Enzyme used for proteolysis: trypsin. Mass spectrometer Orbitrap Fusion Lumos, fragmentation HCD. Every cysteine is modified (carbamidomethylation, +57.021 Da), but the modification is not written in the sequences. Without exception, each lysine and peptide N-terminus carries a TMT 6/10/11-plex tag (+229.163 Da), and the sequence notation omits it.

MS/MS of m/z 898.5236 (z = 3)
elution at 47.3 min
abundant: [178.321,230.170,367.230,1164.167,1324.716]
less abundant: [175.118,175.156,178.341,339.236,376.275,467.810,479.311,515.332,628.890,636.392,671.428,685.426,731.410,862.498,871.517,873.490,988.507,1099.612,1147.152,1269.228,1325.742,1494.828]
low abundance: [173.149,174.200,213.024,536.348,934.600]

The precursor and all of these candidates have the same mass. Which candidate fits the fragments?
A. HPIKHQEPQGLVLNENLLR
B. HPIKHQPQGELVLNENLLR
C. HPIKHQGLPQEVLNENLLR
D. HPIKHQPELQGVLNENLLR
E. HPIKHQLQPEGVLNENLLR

The answer is HPIKHQGLPQEVLNENLLR, option C. Matched b and y fragment ions: 10 for A, 10 for B, 14 for C, 10 for D and 10 for E.

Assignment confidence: 0.99
What each peak is:
175.118: y1+
230.170: tag ion
339.236: a1+
367.230: b1+
467.810: b4++
515.332: y4+
536.348: b5++
628.890: b7++
685.426: b8++
862.498: b11++
871.517: y7+
1099.612: y9+
1147.152: b16++
1164.167: y18++
1324.716: y11+
1494.828: y13+